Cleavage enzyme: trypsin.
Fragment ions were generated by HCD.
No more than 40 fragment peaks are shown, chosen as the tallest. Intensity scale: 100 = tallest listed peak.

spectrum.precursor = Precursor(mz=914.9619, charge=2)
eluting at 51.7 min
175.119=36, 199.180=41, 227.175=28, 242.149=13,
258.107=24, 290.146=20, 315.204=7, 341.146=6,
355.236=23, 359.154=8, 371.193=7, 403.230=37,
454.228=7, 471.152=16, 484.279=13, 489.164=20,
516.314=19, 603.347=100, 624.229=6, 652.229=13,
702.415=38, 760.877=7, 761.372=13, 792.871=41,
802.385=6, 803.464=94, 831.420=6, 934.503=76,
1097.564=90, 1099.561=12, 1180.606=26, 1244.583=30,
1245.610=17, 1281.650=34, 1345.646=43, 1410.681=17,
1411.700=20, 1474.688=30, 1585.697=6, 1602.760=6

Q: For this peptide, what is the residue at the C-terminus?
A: Arginine, written R.

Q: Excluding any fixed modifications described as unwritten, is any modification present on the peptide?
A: Yes, list oxidation on M6.

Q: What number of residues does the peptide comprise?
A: 15 residues long.

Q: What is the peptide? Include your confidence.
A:
* LLQETM[+15.9949]YMTVSIIDR, 0.99

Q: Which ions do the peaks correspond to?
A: y5 at 603.347; y7 at 803.464; y9 at 1097.564; y8 at 934.503; y11 at 1345.646; y13-18^2 at 792.871; a2 at 199.180; y6 at 702.415; y3 at 403.230; y1 at 175.119; y11-64 at 1281.650; y12 at 1474.688; b2 at 227.175; y10-64 at 1180.606; internal QE at 258.107; b3 at 355.236; y2 at 290.146; y4 at 516.314; b4 at 484.279; internal LQ at 242.149; internal QET at 359.154; internal LQE at 371.193; internal QET-18 at 341.146; b7-64 at 831.420; y13 at 1602.760

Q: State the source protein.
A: G2/mitotic-specific cyclin-B1 (CCNB1, P14635), residues 218 to 232.

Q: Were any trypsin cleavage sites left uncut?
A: Missed sites: 0.

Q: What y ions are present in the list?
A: y1, y2, y3, y4, y5, y6, y7, y8, y9, y11, y12 and y13.